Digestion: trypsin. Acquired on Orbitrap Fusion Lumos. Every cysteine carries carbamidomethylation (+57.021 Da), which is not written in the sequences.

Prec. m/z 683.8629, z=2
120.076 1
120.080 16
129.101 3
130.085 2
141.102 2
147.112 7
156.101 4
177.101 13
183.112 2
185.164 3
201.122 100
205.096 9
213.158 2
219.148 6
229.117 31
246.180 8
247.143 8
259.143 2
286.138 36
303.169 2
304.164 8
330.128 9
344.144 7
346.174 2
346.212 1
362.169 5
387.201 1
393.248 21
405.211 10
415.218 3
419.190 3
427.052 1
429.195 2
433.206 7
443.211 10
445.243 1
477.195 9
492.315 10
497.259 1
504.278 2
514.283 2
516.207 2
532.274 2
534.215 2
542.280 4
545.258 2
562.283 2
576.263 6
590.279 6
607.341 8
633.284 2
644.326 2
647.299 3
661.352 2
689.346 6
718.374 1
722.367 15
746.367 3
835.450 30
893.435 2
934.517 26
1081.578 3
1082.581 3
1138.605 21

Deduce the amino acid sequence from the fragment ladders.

At charge 2+, a precursor m/z of 683.8629 gives a neutral mass of 1365.711 Da.

y fragments, read from the C-terminus, starting with one water and one proton (19.018):
y1 147.112: +128.094 = K
y2 246.180: +99.068 = V
y3 393.248: +147.068 = F
y4 492.315: +99.067 = V
y5 607.341: +115.026 = D
y6 722.367: +115.026 = D
y7 835.450: +113.083 = L/I
y8 934.517: +99.067 = V
y9 1081.578: +147.061 = F
y10 1138.605: +57.027 = G
From the final y ion to the full peptide (MH+): 228.11 = possibly D + L/I, or E + V

From the N-terminus, the b series, with one proton (1.007) as its origin:
b2 229.117: +228.110 = possibly D + L/I, or E + V, or M + P
b3 286.138: +57.021 = G
b4 433.206: +147.068 = F
b5 532.274: +99.068 = V

That gives [gap 228.110]GFVLDDVFVK; these steps do not settle the rest. L = Leu or Ile.

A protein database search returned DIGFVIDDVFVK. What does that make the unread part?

- DI: calculated 228.111, observed 228.110
Calculated mass 1365.718 Da; observed 1365.711 Da.

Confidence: 99%
Annotated peaks: {"immonium F": 120.08, "y1-H2O": 129.10, "y1-NH3": 130.09, "y1": 147.11, "int. GF-CO": 177.10, "int. VI-CO": 185.16, "a2": 201.12, "int. GF": 205.10, "int. VI": 213.16, "int. FV-CO": 219.15, "b2": 229.12, "y2": 246.18, "int. FV": 247.14, "b3": 286.14, "int. GFV": 304.16, "int. DDV": 330.13, "int. IDD": 344.14, "int. VFV": 346.21, "int. DVF": 362.17, "y3": 393.25, "a4": 405.21, "b4": 433.21, "int. VIDD": 443.21, "int. DDVF": 477.20, "y4": 492.32, "a5": 504.28, "b5": 532.27, "y5": 607.34, "y6": 722.37, "y7": 835.45, "y8": 934.52, "y9": 1081.58, "y9 isotope": 1082.58, "y10": 1138.61}